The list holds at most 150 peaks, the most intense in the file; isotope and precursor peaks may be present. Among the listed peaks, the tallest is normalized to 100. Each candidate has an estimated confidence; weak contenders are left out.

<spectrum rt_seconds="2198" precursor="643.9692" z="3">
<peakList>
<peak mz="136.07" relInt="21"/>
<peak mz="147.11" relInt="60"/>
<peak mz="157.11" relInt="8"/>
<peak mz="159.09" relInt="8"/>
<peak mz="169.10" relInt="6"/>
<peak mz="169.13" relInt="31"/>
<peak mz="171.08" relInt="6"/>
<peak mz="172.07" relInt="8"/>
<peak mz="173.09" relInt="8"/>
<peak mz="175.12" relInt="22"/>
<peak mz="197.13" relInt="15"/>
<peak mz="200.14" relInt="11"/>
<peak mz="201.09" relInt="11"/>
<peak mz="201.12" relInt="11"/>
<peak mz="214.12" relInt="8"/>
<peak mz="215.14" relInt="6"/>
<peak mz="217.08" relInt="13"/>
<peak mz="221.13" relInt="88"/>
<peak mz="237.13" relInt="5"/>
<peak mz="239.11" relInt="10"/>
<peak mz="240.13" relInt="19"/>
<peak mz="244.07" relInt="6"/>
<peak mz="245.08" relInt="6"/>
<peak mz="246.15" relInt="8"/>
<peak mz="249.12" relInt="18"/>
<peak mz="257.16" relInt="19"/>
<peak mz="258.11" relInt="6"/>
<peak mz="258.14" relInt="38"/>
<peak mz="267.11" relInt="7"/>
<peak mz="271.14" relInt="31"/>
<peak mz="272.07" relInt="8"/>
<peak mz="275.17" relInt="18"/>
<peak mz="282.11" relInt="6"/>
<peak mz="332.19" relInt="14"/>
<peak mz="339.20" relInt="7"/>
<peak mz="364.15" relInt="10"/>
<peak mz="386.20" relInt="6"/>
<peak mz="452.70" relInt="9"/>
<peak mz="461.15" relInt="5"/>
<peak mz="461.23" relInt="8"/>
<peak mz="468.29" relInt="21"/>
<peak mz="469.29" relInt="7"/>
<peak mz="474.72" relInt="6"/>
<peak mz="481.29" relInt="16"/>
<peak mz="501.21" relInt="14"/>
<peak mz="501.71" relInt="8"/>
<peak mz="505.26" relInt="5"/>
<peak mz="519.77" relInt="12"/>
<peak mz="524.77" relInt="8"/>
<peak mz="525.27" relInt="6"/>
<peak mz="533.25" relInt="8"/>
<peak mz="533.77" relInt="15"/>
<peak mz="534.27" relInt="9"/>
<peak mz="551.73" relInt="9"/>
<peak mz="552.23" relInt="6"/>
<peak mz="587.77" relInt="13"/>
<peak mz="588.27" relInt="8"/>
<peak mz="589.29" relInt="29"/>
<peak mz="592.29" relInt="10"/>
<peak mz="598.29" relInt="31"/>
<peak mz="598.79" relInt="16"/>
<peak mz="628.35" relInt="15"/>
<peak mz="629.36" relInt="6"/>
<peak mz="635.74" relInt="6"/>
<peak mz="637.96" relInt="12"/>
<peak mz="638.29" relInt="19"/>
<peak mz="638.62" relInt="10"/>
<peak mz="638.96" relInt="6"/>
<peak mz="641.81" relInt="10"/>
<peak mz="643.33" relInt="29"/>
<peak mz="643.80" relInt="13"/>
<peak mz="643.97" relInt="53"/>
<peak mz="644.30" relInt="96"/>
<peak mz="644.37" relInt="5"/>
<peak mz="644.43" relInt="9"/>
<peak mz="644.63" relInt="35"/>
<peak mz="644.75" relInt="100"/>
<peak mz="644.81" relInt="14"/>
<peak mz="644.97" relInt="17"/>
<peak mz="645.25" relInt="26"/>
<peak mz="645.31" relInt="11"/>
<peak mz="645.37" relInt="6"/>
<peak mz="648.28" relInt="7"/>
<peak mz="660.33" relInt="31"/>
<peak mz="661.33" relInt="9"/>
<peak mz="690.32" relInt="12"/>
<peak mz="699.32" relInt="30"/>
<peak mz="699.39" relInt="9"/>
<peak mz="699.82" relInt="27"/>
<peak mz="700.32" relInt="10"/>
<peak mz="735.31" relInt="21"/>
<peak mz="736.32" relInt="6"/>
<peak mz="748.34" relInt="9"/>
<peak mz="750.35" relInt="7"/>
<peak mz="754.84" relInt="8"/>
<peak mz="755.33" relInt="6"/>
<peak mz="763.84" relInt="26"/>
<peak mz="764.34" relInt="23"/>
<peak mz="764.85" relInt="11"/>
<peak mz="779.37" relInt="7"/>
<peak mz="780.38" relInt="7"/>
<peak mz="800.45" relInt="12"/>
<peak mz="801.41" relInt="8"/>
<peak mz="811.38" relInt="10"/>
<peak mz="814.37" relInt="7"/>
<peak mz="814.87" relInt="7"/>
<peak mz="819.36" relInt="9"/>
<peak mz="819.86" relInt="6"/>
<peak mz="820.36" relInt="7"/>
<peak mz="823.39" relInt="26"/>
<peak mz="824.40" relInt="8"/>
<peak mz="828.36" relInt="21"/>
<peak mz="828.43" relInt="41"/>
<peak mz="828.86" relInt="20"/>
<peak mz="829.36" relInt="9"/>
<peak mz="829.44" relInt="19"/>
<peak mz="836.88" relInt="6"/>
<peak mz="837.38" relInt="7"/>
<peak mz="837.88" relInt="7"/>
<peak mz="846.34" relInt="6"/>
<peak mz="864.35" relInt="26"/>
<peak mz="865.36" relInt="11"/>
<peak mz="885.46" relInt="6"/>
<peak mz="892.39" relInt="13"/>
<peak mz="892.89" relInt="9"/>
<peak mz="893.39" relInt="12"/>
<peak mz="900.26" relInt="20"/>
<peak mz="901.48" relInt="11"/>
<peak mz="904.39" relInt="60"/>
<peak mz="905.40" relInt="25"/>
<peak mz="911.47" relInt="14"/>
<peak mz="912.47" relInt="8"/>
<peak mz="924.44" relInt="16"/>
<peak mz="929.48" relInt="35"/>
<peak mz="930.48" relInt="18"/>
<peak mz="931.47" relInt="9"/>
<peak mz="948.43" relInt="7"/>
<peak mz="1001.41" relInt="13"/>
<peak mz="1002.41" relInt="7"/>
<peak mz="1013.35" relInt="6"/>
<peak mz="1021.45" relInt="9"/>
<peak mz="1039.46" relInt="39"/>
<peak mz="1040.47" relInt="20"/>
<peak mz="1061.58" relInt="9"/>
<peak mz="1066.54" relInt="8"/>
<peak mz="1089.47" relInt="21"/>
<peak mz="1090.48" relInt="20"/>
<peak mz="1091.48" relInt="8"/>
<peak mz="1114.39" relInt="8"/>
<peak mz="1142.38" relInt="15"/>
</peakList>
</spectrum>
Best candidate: RPLNFAETHESDEEQK
How sure: high
Elemental formula: C81H124N24O31; Theoretical neutral mass: 1928.8864 Da; Precursor mass error: -0.3 ppm; Cleavages seen: 12 of 15; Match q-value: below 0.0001; Taxon: Sparus aurata; Order not shown by the fragments: R1-N4
Fragment assignments: 147.11 [y1], 173.09 [int(AE-CO)], 175.12 [b3-H2O²⁺], 201.09 [int(AE)], 217.08 [int(ES)], 237.13 [b2-NH3], 239.11 [int(TH)], 245.08 [int(DE)], 257.16 [y2-H2O], 258.11 [int(EQ)], 258.14 [y2-NH3], 267.11 [int(HE)], 275.17 [y2], 386.20 [y3-H2O], 461.15 [int(ESDE)], 481.29 [b4], 501.21 [y8²⁺], 501.71 [y8²⁺ isotope], 524.77 [b9-H2O²⁺], 525.27 [b9-H2O²⁺ isotope], 533.25 [y4], 533.77 [b9²⁺], 534.27 [b9²⁺ isotope], 551.73 [y9²⁺], 552.23 [y9²⁺ isotope], 589.29 [b10-H2O²⁺], 598.29 [b10²⁺], 598.79 [b10²⁺ isotope], 628.35 [b5], 629.36 [b5 isotope], 637.96 [prec-H2O³⁺], 638.29 [prec-NH3³⁺], 638.62 [prec-NH3³⁺ isotope], 638.96 [prec-NH3³⁺ 2nd isotope], 641.81 [b11²⁺], 643.97 [prec³⁺], 644.30 [prec³⁺ isotope], 644.63 [prec³⁺ 2nd isotope], 644.97 [prec³⁺ 3rd isotope], 648.28 [y5], 690.32 [b12-H2O²⁺], 699.32 [b12²⁺], 699.39 [b6], 699.82 [b12²⁺ isotope], 700.32 [b12²⁺ 2nd isotope], 735.31 [y6], 736.32 [y6 isotope], 754.84 [b13-H2O²⁺], 755.33 [b13-H2O²⁺ isotope], 763.84 [b13²⁺], 764.34 [b13²⁺ isotope], 764.85 [b13²⁺ 2nd isotope], 819.36 [b14-H2O²⁺], 819.86 [b14-H2O²⁺ isotope], 820.36 [b14-H2O²⁺ 2nd isotope], 828.36 [b14²⁺], 828.43 [b7], 828.86 [b14²⁺ isotope], 829.36 [b14²⁺ 2nd isotope], 829.44 [b7 isotope], 846.34 [y7-H2O], 864.35 [y7], 865.36 [y7 isotope], 892.39 [b15²⁺], 892.89 [b15²⁺ isotope], 893.39 [b15²⁺ 2nd isotope], 901.48 [a8], 911.47 [b8-H2O], 912.47 [b8-H2O isotope], 929.48 [b8], 930.48 [b8 isotope], 1001.41 [y8], 1002.41 [y8 isotope], 1066.54 [b9]

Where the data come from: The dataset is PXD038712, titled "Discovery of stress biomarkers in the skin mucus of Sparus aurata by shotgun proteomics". Organism(s): Sparus aurata. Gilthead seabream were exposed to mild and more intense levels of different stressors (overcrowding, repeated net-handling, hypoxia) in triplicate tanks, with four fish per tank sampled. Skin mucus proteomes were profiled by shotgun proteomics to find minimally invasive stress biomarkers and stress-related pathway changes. The digest was prepared with trypsin. The instrument in this experiment was Q Exactive.